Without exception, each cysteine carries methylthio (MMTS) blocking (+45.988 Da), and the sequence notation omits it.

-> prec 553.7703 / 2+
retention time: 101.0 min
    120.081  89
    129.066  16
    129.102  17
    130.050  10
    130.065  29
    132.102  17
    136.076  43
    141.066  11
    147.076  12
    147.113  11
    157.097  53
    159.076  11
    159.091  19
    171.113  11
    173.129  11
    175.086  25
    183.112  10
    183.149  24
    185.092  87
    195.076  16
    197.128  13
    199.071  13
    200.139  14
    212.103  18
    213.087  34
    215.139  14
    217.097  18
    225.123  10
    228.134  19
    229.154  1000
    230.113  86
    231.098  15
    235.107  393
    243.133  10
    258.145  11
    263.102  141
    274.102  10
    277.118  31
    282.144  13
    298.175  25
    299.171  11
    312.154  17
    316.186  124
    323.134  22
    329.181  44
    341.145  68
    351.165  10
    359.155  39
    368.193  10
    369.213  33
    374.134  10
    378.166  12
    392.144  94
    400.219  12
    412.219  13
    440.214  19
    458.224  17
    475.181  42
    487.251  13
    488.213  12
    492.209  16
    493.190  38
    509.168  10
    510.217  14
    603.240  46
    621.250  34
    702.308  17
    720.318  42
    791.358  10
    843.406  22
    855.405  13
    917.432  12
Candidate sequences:
1) DFETQVASPL | very strong
Molecular formula: C49H75N11O18; Calculated mass: 1105.5292 Da; Error: -2.8 ppm; Cleavages seen: 8 of 9; Source protein: Uncharacterized protein (AXG93_1823s1020, A0A176VWK6); Organism: Marchantia polymorpha; Precursor neutral mass: 1105.526 Da; Residues the ladder does not order: D1-F2
Peak assignments: imm F at 120.081 | y1+ at 132.102 | internal-AS-H2O at 141.066 | internal-SP-CO at 157.097 | internal-AS at 159.076 | internal-VA at 171.113 | internal-SP at 185.092 | internal-QV-CO at 200.139 | internal-TQ-H2O at 212.103 | internal-ET-H2O at 213.087 | internal-QV at 228.134 | y2+ at 229.154 | internal-TQ at 230.113 | internal-ET at 231.098 | a2+ at 235.107 | internal-VAS at 258.145 | b2+ at 263.102 | internal-FE at 277.118 | y3-H2O+ at 298.175 | internal-QVA at 299.171 | y3+ at 316.186 | internal-TQV at 329.181 | internal-ETQ-H2O at 341.145 | internal-ETQ at 359.155 | y4-H2O+ at 369.213 | b3-H2O+ at 374.134 | internal-FET at 378.166 | b3+ at 392.144 | internal-TQVA at 400.219 | internal-ETQV at 458.224 | b4-H2O+ at 475.181 | b4+ at 493.190 | b5-H2O+ at 603.240 | b5+ at 621.250 | b6-H2O+ at 702.308 | b6+ at 720.318 | b7+ at 791.358

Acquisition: In terms of species, the sample is from Marchantia polymorpha. The proteins underwent trypsin digestion. Mass spectrometer Orbitrap Exploris 480, fragmentation HCD.